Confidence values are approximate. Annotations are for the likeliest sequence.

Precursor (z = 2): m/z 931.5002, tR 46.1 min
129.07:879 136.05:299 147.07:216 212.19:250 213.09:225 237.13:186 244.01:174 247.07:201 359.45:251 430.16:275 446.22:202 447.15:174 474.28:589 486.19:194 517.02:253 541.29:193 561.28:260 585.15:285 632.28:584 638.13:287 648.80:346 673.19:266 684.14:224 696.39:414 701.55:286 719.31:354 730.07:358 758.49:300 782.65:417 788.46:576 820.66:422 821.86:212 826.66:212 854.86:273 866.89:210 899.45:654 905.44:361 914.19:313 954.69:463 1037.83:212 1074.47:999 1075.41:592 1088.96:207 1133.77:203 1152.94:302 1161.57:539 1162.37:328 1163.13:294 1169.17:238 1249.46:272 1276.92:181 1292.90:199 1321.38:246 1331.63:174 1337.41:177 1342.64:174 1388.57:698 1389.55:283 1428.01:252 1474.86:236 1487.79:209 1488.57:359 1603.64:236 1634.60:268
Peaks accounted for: 147.07 -> y1, 1074.47 -> y9, 1161.57 -> y10, 638.13 -> y11(2+), 1331.63 -> y12, 1388.57 -> y13, 1487.79 -> y14, 474.28 -> b4, 701.55 -> b7, 788.46 -> b8, 1474.86 -> b14, 129.07 -> y1-H2O, 446.22 -> a4, 1075.41 -> y9+i, 1389.55 -> y13+i
Candidate: KVFVGGLSPETTEEQIK (99%)
Molecular formula: C83H136N20O28
Precursor mass error: +1.4 ppm
Intensity explained: 33%
Bond coverage: 8 of 16
Neutral mass: 1860.986 Da
Stretches of unproven order: K1-F3, P9-E14, Q15-I16

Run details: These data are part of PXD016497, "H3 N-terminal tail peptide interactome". The sample derives from Xenopus laevis. Proteins were digested with trypsin. The measurements used Orbitrap Fusion as the mass spectrometer and HCD for fragmentation. Expect fragment mass errors of up to 0.5 m/z.